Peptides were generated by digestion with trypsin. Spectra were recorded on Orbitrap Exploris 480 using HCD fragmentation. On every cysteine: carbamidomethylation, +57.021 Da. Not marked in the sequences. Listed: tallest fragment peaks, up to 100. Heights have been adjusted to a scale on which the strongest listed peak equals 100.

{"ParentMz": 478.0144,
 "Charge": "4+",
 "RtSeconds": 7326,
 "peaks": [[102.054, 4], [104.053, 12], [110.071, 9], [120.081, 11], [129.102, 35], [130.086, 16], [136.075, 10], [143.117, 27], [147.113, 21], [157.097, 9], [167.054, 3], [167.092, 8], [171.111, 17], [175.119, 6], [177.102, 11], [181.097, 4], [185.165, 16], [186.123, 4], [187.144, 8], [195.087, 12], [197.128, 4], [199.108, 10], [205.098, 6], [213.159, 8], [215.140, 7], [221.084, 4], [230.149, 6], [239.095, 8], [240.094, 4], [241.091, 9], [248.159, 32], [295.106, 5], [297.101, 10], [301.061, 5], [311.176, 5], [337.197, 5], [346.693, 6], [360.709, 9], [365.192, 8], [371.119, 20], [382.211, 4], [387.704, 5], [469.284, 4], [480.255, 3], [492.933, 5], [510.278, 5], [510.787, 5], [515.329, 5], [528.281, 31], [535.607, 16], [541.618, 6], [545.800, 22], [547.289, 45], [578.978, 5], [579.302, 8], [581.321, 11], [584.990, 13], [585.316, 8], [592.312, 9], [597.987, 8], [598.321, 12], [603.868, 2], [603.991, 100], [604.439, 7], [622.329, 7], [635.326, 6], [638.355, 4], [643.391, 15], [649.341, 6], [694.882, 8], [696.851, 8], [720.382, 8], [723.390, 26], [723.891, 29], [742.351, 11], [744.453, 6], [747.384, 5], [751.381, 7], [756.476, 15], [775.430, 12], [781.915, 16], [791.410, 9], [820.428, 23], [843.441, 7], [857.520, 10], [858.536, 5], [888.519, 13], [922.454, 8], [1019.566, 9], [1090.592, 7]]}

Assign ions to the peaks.
147.11 is y1 | 248.16 is y2 | 775.43 is y6 | 888.52 is y7 | 1019.57 is y8 | 510.28 is y8²⁺ | 1090.59 is y9 | 545.80 is y9²⁺ | 581.32 is y10²⁺ | 694.88 is y12²⁺ | 723.39 is y13²⁺ | 528.28 is y14³⁺ | 820.43 is y15²⁺ | 547.29 is y15³⁺ | 584.99 is y16³⁺ | 603.99 is y17³⁺ | 157.10 is b2 | 635.33 is b7 | 130.09 is y1-NH3 | 230.15 is y2-H2O | 129.10 is a2 | 143.12 is int. GI-CO | 167.09 is int. GH-CO | 171.11 is int. GI | 195.09 is int. GH | 365.19 is int. GIGH | 102.05 is Imm-E | 104.05 is Imm-M | 110.07 is Imm-H | 723.89 is y13²⁺ 13C

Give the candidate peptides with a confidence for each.
VGIGHGNLAAMLLREETK
Confidence in the match: 0.99

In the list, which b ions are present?
b2 and b7.